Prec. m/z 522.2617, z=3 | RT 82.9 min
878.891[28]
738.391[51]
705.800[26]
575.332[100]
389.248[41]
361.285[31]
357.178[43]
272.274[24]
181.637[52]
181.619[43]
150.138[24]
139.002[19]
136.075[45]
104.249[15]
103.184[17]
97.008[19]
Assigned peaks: {"136.08": "imm Y", "357.18": "b3", "389.25": "y3", "575.33": "y4", "738.39": "y5"}
Top hit: IENINDQYWTLR
Estimated confidence: high
Modified residues: none; Matched intensity: 48%

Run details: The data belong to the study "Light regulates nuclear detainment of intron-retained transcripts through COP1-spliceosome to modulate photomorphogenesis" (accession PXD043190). Organism: Arabidopsis thaliana. Recorded for this sample: genotype: DCS2 overexpression (YFP tag); treatment: immunoprecipitation bait DCS2 (YFP tag). Protease: trypsin. How were the spectra acquired? On Orbitrap Fusion, using HCD.